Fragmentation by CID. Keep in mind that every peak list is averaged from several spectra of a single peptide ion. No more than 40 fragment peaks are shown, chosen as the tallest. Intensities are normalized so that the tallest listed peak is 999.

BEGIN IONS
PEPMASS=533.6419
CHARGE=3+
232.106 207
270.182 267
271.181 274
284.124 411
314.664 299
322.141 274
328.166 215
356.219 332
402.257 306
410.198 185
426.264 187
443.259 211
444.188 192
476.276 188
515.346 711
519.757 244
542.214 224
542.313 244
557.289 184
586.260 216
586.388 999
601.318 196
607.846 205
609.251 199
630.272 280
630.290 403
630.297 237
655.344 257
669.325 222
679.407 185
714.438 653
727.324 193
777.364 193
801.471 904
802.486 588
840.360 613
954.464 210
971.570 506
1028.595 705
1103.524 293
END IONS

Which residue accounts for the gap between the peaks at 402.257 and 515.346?
With a residue mass of 113.084, leucine or isoleucine (L/I) matches the gap of 113.089.

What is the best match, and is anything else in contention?
- GLVDSVGGLSQALAIAK: near certain, 99%

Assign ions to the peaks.
y(6): 586.388
y(8): 801.471
y(5): 515.346
y(11): 1028.595
y(7): 714.438
y(8) iso1: 802.486
y(10): 971.570
y(4): 402.257
b(3): 270.182
y(13)++: 607.846

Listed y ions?
y4, y5, y6, y7, y8, y10, y11 and y13.

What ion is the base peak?
mz=586.388; ion=y(6); description=the last 6 residues (ALAIAK), charge 1+

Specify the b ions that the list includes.
b3.

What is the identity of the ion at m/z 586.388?
The peak at m/z 586.388 is assigned to y(6), which represents the last 6 residues (ALAIAK), charge 1+.